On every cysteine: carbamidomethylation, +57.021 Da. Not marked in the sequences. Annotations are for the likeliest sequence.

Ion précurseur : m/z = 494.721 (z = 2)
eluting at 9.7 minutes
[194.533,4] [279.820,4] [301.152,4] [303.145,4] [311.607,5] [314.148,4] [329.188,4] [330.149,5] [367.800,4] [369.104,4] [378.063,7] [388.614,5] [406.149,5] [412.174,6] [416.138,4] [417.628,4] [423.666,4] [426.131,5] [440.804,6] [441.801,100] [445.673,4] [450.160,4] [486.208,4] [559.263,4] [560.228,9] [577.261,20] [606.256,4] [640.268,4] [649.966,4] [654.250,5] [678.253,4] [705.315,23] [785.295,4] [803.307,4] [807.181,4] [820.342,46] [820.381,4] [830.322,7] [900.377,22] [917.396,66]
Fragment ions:
y5: 577.261
y6: 705.315
y7: 820.342
y8: 917.396
y3-H2O: 329.188
y5-NH3: 560.228
y7-NH3: 803.307
y8-NH3: 900.377
prec-NH3^2: 486.208
Top hit: APDQDDTAR, high, 99%
Elemental formula: C38H61N13O18
Monoisotopic mass: 987.4258 Da
Matched intensity: 46%
From protein: MA superfamily peptidase (CCNA_01121, A0A0H3C5N3)
Taxon: Caulobacter vibrioides

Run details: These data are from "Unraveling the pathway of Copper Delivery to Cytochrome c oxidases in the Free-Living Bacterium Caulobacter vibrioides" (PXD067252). Sample origin: Caulobacter vibrioides NA1000. Conditions of this sample: strain: NA1000; material: whole cells. Proteolysis: trypsin. Which instrument? timsTOF Pro.